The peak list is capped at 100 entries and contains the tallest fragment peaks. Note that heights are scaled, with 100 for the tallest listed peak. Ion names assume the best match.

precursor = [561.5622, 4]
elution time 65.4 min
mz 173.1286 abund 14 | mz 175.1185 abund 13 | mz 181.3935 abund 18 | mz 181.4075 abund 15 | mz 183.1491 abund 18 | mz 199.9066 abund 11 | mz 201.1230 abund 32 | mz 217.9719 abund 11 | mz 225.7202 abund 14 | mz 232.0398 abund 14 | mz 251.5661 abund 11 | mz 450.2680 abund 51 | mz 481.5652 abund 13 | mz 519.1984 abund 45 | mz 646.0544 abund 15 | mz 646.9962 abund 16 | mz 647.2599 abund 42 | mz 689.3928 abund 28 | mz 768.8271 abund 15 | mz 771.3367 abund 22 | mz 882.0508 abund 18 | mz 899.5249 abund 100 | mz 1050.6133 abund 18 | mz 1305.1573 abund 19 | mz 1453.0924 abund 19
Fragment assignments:
- 175.1185: y1+ +R
- 689.3928: y6+
- 899.5249: y8+ +PL
- 450.2680: y8++
- 519.1984: b4+
- 647.2599: b5+ +Q
- 173.1286: int LS-CO
- 201.1230: int LS
Proposed peptides:
1. C(+57.02)RSDQLTGLSLLPLSEKAVR - high
PTMs: carbamidomethylation on C1; Molecular formula: C95H167N29O31S; Calculated mass: 2242.2104 Da; Intensity explained: 55%; Bonds covered: 5 of 19; Protein match: Plectin (Plec, Q9QXS1); Species: Mus musculus; Order taken from the database: C1-D4, L6-L12, P13-L14, S15-V19

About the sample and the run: The sample material stems from Mus musculus. The peptides result from digestion with trypsin. Mass spectrometer: Q Exactive.